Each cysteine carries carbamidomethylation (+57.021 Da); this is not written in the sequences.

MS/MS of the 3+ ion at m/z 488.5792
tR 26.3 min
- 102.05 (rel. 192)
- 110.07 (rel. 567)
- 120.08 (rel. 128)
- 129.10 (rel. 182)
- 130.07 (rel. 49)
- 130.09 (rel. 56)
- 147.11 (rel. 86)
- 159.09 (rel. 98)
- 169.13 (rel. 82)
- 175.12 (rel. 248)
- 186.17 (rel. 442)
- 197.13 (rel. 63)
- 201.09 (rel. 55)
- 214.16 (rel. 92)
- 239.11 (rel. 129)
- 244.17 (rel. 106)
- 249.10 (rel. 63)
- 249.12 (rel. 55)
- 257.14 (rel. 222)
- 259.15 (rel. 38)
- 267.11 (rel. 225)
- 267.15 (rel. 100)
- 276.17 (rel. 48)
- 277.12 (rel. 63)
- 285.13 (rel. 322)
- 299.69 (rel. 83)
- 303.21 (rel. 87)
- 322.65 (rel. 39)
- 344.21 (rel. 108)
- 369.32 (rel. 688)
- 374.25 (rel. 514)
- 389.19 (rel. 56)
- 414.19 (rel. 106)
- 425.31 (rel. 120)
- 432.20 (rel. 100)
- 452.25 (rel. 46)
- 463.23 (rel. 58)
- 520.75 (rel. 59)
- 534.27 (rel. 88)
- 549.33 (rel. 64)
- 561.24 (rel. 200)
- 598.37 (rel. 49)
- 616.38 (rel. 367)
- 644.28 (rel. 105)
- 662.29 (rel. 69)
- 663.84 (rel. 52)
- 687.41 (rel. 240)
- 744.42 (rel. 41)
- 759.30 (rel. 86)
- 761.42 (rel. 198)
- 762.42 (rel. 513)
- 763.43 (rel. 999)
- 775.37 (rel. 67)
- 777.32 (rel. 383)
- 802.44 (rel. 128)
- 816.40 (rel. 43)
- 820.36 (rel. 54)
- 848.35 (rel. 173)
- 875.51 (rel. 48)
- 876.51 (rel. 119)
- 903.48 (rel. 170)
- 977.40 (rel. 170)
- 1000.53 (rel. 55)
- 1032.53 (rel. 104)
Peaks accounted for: [(175.12, "y1"), (303.21, "y2"), (374.25, "y3"), (244.17, "y4 2+"), (616.38, "y5"), (687.41, "y6"), (344.21, "y6 2+"), (802.44, "y7"), (903.48, "y8"), (452.25, "y8 2+"), (1032.53, "y9"), (663.84, "y11 2+"), (285.13, "b2"), (432.20, "b3"), (561.24, "b4"), (662.29, "b5"), (777.32, "b6"), (848.35, "b7"), (977.40, "b8"), (598.37, "y5-H2O"), (299.69, "y5-H2O 2+"), (414.19, "b3-H2O"), (644.28, "b5-H2O"), (322.65, "b5-H2O 2+"), (759.30, "b6-H2O"), (257.14, "a2"), (820.36, "a7"), (201.09, "int AE"), (249.12, "int FE-CO"), (277.12, "int FE"), (110.07, "Imm-H"), (120.08, "Imm-F")]
Rank 1: HFFETDAEIAKR [high, 99%]
PTMs: none
Theoretical neutral mass: 1462.7205 Da
Error: -3.2 ppm
Matched intensity: 50%
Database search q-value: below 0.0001
Observed mass: 1462.716 Da

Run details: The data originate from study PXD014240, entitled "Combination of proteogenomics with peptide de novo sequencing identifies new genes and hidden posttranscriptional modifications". Sampled organism(s): Sordaria macrospora. Experimental condition: strain: R19027 (wild type); genotype: wild type; genome: PRJNA391581; material: mycelium; time: 7 days; medium: BMM liquid medium; method: trypsin digestion, pH 8. Proteins were cut into peptides with trypsin.